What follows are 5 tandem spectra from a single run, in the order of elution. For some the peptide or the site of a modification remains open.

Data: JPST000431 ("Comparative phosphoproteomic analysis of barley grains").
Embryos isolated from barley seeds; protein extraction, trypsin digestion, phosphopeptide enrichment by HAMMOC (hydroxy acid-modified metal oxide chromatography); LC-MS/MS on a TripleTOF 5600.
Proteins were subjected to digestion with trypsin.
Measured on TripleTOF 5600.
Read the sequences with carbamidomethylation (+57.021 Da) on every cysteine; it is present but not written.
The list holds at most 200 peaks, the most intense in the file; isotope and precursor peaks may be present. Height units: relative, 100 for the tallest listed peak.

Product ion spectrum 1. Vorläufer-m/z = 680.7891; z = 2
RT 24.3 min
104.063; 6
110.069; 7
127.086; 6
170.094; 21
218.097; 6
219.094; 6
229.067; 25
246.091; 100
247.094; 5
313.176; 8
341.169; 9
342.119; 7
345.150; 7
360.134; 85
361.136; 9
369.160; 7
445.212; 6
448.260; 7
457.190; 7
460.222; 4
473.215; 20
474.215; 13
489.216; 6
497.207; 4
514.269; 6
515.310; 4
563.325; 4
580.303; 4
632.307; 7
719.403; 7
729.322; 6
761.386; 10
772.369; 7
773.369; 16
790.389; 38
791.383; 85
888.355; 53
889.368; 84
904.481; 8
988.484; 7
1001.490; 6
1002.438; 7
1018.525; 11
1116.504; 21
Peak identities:
| m/z | ion |
|---|---|
| 218.10 | a2 |
| 229.07 | b2-NH3 |
| 246.09 | b2 |
| 247.09 | b2 M+1 |
| 342.12 | b3-H2O |
| 360.13 | b3 |
| 361.14 | b3 M+1 |
| 473.22 | b4 |
| 474.22 | b4 M+1 |
| 790.39 | y7-H3PO4 |
| 888.36 | y7 |
Candidates:
  NMNLPNTS[+79.9663]SFR (confidence 40%)
  NMNLPNTSS[+79.9663]FR (confidence 30%)
  NMNLPNT[+79.9663]SSFR (confidence 20%)
The peaks do not settle the modification site.

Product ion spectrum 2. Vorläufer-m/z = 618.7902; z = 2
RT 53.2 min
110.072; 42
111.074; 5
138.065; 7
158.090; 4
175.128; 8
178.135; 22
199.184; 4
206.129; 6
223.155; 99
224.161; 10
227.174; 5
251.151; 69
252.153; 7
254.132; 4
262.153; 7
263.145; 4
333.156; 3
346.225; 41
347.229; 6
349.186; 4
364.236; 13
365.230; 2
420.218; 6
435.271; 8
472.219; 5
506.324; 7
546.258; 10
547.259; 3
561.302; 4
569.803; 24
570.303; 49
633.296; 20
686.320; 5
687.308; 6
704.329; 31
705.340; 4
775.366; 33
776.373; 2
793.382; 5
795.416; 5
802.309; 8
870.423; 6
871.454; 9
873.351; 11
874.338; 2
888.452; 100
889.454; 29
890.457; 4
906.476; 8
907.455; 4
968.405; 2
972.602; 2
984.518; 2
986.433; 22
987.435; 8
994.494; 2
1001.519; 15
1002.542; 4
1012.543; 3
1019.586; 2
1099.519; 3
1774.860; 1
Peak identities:
| m/z | ion |
|---|---|
| 110.07 | imm(H) |
| 111.07 | imm(H) M+1 |
| 158.09 | y1-NH3 |
| 223.16 | a2 |
| 224.16 | a2 M+1 |
| 227.17 | internal-IL |
| 251.15 | b2 |
| 252.15 | b2 M+1 |
| 262.15 | y2 |
| 346.23 | b3-H2O |
| 347.23 | b3-H2O M+1 |
| 349.19 | y3 |
| 364.24 | b3 |
| 420.22 | y4 |
| 435.27 | b4 |
| 546.26 | y6-H3PO4 |
| 547.26 | y6-H3PO4 M+1 |
| 569.80 | prec-H3PO4(2+) |
| 633.30 | y7-H3PO4 |
| 704.33 | y8-H3PO4 |
| 775.37 | y9-H3PO4 |
| 776.37 | y9-H3PO4 M+1 |
| 802.31 | y8 |
| 873.35 | y9 |
| 888.45 | y10-H3PO4 |
| 889.45 | y10-H3PO4 M+1 |
| 890.46 | y10-H3PO4 M+2 |
| 986.43 | y10 |
| 987.44 | y10 M+1 |
| 1099.52 | y11 |
Candidates:
  HILAASGS[+79.9663]ASSR (confidence 75%)
  HILAAS[+79.9663]GSASSR (confidence 25%)
The peaks do not settle the modification site.

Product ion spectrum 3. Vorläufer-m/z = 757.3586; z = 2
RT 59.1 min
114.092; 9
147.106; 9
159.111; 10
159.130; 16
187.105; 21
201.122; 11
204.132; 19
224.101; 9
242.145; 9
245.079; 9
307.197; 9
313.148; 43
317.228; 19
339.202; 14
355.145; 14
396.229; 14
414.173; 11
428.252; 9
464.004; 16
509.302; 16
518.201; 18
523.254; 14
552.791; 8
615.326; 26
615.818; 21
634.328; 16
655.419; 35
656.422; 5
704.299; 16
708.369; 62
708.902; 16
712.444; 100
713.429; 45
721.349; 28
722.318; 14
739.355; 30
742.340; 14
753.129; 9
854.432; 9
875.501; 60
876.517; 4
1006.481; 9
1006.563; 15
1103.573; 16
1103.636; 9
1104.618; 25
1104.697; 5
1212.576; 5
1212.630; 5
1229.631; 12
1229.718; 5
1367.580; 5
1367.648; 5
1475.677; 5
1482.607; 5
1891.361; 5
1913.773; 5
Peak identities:
| m/z | ion |
|---|---|
| 159.11 | a2 |
| 187.11 | b2 |
| 204.13 | y2 |
| 242.15 | internal-LQ |
| 313.15 | b4-H3PO4 |
| 339.20 | internal-PLQ |
| 428.25 | y4-NH3 |
| 509.30 | internal-PLQIG |
| 615.33 | y12-H3PO4(2+) |
| 655.42 | y6 |
| 656.42 | y6 M+1 |
| 704.30 | b7-H3PO4 |
| 708.37 | prec-H3PO4(2+) |
| 712.44 | y7 |
| 875.50 | y8 |
| 1103.57 | y10 |
| 1212.63 | b12-H3PO4 |
| 1229.63 | y12-H3PO4 |
| 1367.58 | b13 |
Candidates:
  SVGS[+79.9663]PMYGPLQIGK (confidence 95%)
PTMs: phosphorylation on S4
Theoretical neutral mass: 1512.7048 Da
Bond coverage: 7 of 13
Order not fixed by the main ion series: S1-V2, G3-S4, P5-M6, P9-I12

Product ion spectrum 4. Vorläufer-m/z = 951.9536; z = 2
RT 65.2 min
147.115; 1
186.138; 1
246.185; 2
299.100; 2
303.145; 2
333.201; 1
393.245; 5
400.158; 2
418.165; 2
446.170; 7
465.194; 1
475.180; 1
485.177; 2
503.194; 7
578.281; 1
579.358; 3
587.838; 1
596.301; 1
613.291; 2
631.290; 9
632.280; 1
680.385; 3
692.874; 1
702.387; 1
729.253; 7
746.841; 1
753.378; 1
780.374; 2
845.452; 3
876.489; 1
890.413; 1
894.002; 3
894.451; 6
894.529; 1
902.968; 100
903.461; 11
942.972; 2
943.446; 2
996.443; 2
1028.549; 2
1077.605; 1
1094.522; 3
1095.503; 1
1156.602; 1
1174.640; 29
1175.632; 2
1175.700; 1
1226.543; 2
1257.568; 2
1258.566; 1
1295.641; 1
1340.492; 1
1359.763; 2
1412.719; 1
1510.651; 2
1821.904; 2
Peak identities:
| m/z | ion |
|---|---|
| 147.12 | y1 |
| 246.19 | y2 |
| 299.10 | b4-H3PO4 |
| 393.25 | y3 |
| 446.17 | b5-H3PO4 |
| 503.19 | b6-H3PO4 |
| 579.36 | y5 |
| 587.84 | y12(2+) |
| 631.29 | b7-H3PO4 |
| 680.39 | y14(2+) |
| 729.25 | b7 |
| 746.84 | b16-H2O(2+) |
| 780.37 | b17-H3PO4(2+) |
| 845.45 | y18-H3PO4(2+) |
| 894.45 | y18(2+) |
| 902.97 | prec-H3PO4(2+) |
| 943.45 | prec-NH3(2+) |
| 1077.61 | y11 |
| 1174.64 | y12 |
| 1359.76 | y14 |
| 1510.65 | b16 |
Candidates:
  DGGS[+79.9663]FGKPSGGPSLSVFVK (confidence 90%)
PTMs: phosphorylation on S4
Theoretical neutral mass: 1901.8924 Da
Bond coverage: 8 of 18
Order not fixed by the main ion series: G2-F5, G6-K7, S9-L14, S15-V16

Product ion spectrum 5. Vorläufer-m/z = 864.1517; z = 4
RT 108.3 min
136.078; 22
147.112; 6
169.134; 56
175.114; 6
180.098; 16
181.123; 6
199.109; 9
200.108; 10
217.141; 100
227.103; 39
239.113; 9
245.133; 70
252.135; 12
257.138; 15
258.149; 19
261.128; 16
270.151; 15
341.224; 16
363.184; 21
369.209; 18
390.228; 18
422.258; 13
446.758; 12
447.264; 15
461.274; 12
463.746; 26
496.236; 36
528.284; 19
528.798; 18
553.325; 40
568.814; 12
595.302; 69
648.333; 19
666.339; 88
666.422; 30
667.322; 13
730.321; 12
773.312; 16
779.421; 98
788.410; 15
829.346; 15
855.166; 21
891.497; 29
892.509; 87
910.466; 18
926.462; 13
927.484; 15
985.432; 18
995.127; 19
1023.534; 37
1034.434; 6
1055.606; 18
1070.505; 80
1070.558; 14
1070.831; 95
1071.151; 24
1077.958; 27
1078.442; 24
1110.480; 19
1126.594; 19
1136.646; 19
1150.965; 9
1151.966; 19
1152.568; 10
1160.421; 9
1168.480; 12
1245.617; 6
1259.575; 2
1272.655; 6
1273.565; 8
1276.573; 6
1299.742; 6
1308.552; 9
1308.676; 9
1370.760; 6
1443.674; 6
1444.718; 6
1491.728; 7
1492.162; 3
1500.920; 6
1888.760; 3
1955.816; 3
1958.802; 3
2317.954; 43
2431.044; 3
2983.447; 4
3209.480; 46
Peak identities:
| m/z | ion |
|---|---|
| 136.08 | imm(Y) |
| 147.11 | y1 |
| 217.14 | a2 |
| 245.13 | b2 |
| 258.15 | y2-H2O |
| 496.24 | internal-PEPTA |
| 773.31 | y19(3+) |
| 910.47 | b9 |
| 995.13 | y26(3+) |
| 1023.53 | b10 |
| 1070.51 | y28(3+) |
| 1070.83 | y28(3+) M+1 |
| 1136.65 | b11 |
| 1150.97 | y19-NH3(2+) |
| 1443.67 | y25(2+) |
| 1492.16 | y26(2+) |
| 2317.95 | y19 |
| 2431.04 | y20 |
| 3209.48 | y28 |
Candidates:
  LMPEPTAVALLY[+79.9663]AQQQQQLM[+15.9949]HDNM[+15.9949]GSGIEK (confidence 50%)
  LMPEPTAVALLYAQQQQQLM[+15.9949]HDNM[+15.9949]GS[+79.9663]GIEK (confidence 5%)
The peaks do not settle the modification site.